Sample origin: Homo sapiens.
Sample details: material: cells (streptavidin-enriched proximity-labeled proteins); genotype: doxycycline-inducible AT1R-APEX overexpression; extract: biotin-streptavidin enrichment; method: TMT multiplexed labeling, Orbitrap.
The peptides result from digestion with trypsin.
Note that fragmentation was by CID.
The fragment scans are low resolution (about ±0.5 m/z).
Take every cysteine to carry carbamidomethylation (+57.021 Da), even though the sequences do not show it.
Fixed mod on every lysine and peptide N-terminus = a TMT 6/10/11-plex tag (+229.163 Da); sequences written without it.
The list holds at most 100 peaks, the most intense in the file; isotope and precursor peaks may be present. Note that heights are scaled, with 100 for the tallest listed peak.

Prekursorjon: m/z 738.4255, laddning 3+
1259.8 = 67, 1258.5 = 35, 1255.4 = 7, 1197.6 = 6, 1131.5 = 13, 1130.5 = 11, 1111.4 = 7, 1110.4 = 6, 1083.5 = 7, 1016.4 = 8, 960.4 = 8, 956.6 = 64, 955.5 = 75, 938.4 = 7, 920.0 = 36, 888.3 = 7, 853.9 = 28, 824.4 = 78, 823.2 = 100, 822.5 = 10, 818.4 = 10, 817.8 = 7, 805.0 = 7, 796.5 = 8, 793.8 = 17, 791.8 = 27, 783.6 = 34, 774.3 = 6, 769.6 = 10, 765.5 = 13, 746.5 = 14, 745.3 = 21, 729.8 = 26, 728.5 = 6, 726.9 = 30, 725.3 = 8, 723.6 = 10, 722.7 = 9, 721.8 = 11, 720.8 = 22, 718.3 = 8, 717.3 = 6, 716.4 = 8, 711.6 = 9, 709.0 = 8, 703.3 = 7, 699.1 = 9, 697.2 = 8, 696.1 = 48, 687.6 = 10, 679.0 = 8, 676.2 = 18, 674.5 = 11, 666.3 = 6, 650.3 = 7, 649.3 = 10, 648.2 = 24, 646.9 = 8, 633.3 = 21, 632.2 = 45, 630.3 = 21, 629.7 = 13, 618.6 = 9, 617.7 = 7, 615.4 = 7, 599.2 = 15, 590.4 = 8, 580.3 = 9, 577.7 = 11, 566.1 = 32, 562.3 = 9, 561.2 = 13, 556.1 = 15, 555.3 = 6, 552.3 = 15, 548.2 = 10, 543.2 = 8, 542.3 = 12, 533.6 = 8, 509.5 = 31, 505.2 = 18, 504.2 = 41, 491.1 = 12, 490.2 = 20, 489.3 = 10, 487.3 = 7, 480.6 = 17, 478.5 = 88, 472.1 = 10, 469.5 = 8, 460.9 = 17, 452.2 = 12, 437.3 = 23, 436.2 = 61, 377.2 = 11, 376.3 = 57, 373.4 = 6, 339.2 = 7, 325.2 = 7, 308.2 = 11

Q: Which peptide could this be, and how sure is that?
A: STEEFPPLQPILQQK
How sure: 99%

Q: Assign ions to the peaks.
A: 823.2 b5, 955.5 y6, 376.3 y1, 696.1 y10 2+, 632.2 y3, 504.2 y2, 1258.5 b9, 566.1 b8 2+, 509.5 b7 2+, 791.8 b12 2+, 648.2 a4, 633.3 y3 isotope, 745.3 y4, 505.2 y2 isotope, 676.2 b4, 599.2 y8 2+, 629.7 b9 2+, 542.3 y7 2+, 377.2 y1 isotope, 1130.5 b8, 769.6 y11 2+, 1083.5 y7, 938.4 y6-NH3, 487.3 y2-NH3

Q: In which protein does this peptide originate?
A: Integrin alpha-4 (ITGA4, P13612), residues 592 to 606.

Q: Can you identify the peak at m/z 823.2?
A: The peak at m/z 823.2 is b5: the first 5 residues (STEEF), charge 1+.

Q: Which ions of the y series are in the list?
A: y1, y2, y3, y4, y6, y7, y8, y10 and y11.

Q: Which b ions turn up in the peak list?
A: b4, b5, b7, b8, b9 and b12.